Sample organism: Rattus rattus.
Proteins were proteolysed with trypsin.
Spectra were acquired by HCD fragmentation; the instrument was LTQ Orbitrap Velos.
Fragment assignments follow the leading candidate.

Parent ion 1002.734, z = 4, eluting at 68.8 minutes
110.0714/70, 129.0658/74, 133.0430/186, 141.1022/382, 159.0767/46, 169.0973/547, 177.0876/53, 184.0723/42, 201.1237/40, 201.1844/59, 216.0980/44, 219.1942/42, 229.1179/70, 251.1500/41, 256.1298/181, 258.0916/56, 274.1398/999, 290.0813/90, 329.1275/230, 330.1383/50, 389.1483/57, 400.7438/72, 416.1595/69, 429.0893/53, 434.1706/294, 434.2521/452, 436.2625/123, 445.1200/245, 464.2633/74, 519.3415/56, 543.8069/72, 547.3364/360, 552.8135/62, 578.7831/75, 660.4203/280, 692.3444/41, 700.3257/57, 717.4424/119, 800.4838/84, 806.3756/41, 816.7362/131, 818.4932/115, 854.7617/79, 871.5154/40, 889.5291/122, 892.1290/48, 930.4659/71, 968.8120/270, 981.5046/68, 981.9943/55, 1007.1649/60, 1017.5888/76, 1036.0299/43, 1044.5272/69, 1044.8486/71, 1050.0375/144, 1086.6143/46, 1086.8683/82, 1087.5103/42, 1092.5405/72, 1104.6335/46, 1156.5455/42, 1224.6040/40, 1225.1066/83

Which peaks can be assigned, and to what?
| m/z | ion |
|---|---|
| 177.0876 | y2 |
| 274.1398 | y3 |
| 434.1706 | y4 |
| 434.2521 | b1 |
| 547.3364 | b2 |
| 660.4203 | b3 |
| 717.4424 | b4 |
| 818.4932 | b5 |
| 889.5291 | b6 |
| 1017.5888 | b7 |
| 1104.6335 | b8 |
| 981.5046 | b16++ |
| 1050.0375 | b17++ |
| 1224.6040 | b20++ |
| 816.7362 | b20+++ |
| 892.1290 | b22+++ |
| 930.4659 | b23+++ |
| 968.8120 | b24+++ |
| 1044.5272 | b26+++ |
| 1092.5405 | b28+++ |
| 159.0767 | y2-H2O |
| 256.1298 | y3-H2O |
| 416.1595 | y4-H2O |
| 800.4838 | b5-H2O |
| 871.5154 | b6-H2O |
| 1086.6143 | b8-H2O |
| 519.3415 | a2 |
| 129.0658 | internal GA |
| 141.1022 | internal PA-CO |
| 169.0973 | internal PA |
| 201.1237 | internal DI-CO |
| 216.0980 | internal QS |
| 229.1179 | internal DI |
| 258.0916 | internal C[Carbamidomethyl]P |
| 290.0813 | internal EC[Carbamidomethyl] |
| 329.1275 | internal C[Carbamidomethyl]PA |
| 330.1383 | internal NSGA |
| 389.1483 | internal VEC[Carbamidomethyl] |
| 110.0714 | imm. H |
| 133.0430 | imm. C(cam) |
| 981.9943 | b16++ M+1 |
| 1044.8486 | b26+++ M+1 |
| 1225.1066 | b20++ M+1 |

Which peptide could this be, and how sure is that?
[iTRAQ8plex]-EILGTAQSVGC[Carbamidomethyl]NVDGRHPHDIIDDINSGAVEC[Carbamidomethyl]PAS (confident)

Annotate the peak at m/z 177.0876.
The signal at m/z 177.0876 corresponds to y2, namely the last 2 residues (AS), charge 1+.

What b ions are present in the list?
b1, b2, b3, b4, b5, b6, b7, b8, b16, b17, b20, b22, b23, b24, b26 and b28.

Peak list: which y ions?
y2, y3 and y4.

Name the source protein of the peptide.
Large ribosomal subunit protein uL11 (Rpl12, P23358, Rattus norvegicus), residues 131 to 165; the same sequence is also encoded elsewhere (other genes: 1).